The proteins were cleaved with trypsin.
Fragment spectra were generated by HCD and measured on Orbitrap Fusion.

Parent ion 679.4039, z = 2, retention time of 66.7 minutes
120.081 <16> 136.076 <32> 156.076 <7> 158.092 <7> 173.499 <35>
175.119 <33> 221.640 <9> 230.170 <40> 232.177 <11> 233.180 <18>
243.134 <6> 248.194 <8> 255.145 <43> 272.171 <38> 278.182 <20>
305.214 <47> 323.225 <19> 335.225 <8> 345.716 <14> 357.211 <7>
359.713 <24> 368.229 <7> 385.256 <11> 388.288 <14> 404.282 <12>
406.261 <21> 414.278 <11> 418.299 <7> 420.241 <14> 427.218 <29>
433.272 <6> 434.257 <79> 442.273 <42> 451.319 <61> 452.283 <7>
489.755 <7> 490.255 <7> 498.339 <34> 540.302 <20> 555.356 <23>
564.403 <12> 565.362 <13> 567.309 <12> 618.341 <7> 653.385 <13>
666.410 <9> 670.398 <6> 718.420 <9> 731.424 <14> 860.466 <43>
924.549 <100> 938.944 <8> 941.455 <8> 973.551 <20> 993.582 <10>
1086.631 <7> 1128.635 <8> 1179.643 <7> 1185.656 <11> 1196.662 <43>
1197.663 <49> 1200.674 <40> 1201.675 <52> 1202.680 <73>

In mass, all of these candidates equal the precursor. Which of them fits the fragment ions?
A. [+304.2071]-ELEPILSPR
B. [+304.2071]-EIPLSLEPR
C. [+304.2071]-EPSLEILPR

Answer: C
b and y ions matched: 5 for A, 5 for B and 11 for C.

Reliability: 0.99
Peak labels: 924.55 y8+, 434.26 b1+, 305.21 tag ion, 255.15 y2-NH3+, 860.47 b5+, 272.17 y2+, 498.34 y4+, 175.12 y1+, 427.22 int(PSLE), 406.26 a1+, 540.30 int(PSLEI), 973.55 b6+, 731.42 b4+, 653.39 int(PSLEIL), 385.26 y3+, 158.09 y1-NH3+, 618.34 b3+, 1086.63 b7+, 368.23 y3-NH3+, 670.40 precursor-H2O++